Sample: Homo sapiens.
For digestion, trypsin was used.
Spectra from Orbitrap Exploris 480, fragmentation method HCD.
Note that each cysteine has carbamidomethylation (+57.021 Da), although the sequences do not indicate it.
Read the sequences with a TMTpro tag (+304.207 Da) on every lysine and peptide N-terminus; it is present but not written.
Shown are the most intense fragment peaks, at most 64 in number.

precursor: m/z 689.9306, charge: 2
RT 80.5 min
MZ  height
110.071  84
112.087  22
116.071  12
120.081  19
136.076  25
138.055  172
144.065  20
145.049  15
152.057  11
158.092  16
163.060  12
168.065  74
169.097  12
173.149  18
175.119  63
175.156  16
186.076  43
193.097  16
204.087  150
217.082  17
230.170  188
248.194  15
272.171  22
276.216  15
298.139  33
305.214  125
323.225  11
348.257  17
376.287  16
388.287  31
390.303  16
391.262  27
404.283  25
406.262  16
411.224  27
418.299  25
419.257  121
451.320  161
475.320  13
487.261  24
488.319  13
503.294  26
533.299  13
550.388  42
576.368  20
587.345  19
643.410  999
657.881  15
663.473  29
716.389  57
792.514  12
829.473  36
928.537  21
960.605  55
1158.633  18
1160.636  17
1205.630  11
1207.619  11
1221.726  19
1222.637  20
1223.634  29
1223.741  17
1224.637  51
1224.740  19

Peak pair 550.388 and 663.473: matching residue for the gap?
A difference of 113.085 is observed; it matches leucine or isoleucine (L/I), residue mass 113.084.

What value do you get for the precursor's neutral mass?
A neutral mass of 1377.847 Da follows from (m/z − 1.00728) × 2.

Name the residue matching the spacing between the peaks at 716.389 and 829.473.
The peaks are 113.084 apart, matching leucine or isoleucine (L/I) with residue mass 113.084.

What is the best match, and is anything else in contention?
1. NPAEIVK (very strong)

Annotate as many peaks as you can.
305.214 [intact tag]; 391.262 [a1]; 419.257 [b1]; 451.320 [y1]; 488.319 [a2]; 550.388 [y2]; 587.345 [b3]; 663.473 [y3]; 716.389 [b4]; 792.514 [y4]; 829.473 [b5]; 928.537 [b6]; 960.605 [y6]